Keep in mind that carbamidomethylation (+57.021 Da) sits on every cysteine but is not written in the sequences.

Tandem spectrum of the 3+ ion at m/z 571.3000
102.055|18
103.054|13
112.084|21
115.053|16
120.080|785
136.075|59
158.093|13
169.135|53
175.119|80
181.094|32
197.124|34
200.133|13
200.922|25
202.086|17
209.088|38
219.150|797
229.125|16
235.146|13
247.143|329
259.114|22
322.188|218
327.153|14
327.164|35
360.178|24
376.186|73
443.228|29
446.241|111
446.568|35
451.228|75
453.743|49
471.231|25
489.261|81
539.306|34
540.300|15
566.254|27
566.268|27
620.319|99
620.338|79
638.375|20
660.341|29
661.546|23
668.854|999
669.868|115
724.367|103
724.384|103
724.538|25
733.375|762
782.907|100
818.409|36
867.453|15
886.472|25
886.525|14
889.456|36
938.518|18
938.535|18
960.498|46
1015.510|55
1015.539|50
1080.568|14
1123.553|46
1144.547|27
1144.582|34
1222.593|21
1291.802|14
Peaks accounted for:
- y1 +R, 175.119
- y2 +F, 322.188
- y3 +E, 451.228
- y4 +D, 566.254
- y7++ +AIR, 453.743
- y8++ +A, 489.261
- y10++ +VY, 620.319
- y11++ +P, 668.854
- y11+++, 446.241
- y12++ +E, 733.375
- y13++ +V, 782.907
- b2 +FV, 247.143
- b3 +E, 376.186
- y1-NH3, 158.093
- y6-NH3, 818.409
- y7-NH3, 889.456
- y8-NH3, 960.498
- y9-NH3, 1123.553
- y11-NH3++, 660.341
- y12-H2O++, 724.367
- a2, 219.150
- int(PV-CO), 169.135
- int(PV), 197.124
- Imm-E, 102.055
- Imm-R-NH3, 112.084
- Imm-F, 120.080
- Imm-Y, 136.075
- y11+++ isotope, 446.568
Call: FVEPVYAAIRDEFR
Confidence in the match: confident, 99%
PTMs: none
Elemental formula: C80H118N20O22
Monoisotopic mass: 1710.8730 Da
Share of listed intensity explained: 83%
Measured neutral mass: 1710.878 Da
Stretches of unproven order: V5-Y6, A8-R10

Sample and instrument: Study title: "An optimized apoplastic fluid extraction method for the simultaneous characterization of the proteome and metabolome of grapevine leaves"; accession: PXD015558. Material from Vitis vinifera was analysed. The study optimises a vacuum-infiltration-centrifugation method to extract apoplastic fluid from grapevine leaves for simultaneous proteome and metabolome profiling. Two cultivars, Trincadeira and Regent, were sampled from clonal plants. Proteins were fractionated by 1D gel and digested in-gel. Apoplastic fluid from vacuum-infiltrated leaves; proteins precipitated with ammonium acetate in methanol, separated by 1D gel into two fractions, in-gel trypsin digestion; nanoLC425 Eksigent coupled to a TripleTOF 6600, search against NCBI Vitis vinifera. Sample conditions: material: leaf apoplastic fluid; extract: apoplastic proteins, methanol/ammonium acetate precipitated, in-gel trypsin digest. Digest: trypsin. Source instrument: TripleTOF 6600.